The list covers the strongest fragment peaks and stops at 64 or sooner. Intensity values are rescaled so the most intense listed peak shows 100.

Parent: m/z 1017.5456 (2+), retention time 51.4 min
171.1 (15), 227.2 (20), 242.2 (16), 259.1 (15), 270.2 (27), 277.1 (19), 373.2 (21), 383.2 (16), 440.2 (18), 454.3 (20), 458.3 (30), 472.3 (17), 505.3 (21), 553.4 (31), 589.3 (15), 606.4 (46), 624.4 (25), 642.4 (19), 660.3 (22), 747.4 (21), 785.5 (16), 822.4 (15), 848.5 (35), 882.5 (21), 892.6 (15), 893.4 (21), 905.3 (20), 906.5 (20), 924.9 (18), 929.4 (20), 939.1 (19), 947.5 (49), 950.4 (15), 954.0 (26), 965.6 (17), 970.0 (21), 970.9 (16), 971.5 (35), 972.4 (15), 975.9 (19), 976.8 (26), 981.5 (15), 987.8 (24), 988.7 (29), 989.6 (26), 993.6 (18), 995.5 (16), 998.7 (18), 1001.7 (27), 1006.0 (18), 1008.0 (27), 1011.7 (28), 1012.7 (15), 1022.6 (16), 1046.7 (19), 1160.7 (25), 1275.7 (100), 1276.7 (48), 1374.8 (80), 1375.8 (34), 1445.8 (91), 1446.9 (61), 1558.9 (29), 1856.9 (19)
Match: STVSTLAVDNVVEITGGPFK
Assignment confidence: 99%
Competing matches: none
Elemental formula: C90H148N22O31 | Error: +4.2 ppm | Backbone bonds with an ion: 10 of 19 | Source protein: Transcription elongation factor Spt5 (spt5, A9A583) | Location: 91-110 | Species: Nitrosopumilus maritimus | Precursor neutral mass: 2033.077 Da
Ions assigned: b2-H2O 171.1; b3-H2O 270.2; y2-NH3 277.1; y3-H2O 373.2; b5-H2O 458.3; y5 505.3; b6 589.3; y6 606.4; b7-H2O 642.4; b7 660.3; y8 848.5; y9 947.5; b10-NH3 971.5; b10-NH3 M+1 972.4; y10 1046.7; y11 1160.7; y12 1275.7; y12 M+1 1276.7; y13 1374.8; y13 M+1 1375.8; y14 1445.8; y14 M+1 1446.9; y15 1558.9

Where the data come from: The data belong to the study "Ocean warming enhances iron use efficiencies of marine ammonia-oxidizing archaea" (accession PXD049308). Taxon: Nitrosopumilus maritimus SCM1. Conditions of this sample: strain: SCM1; material: whole cells; medium: trace metal clean medium with 1 mM ammonia. Proteolysis: trypsin. The spectra were recorded on Orbitrap Fusion. Fragment tolerance: 0.5 m/z.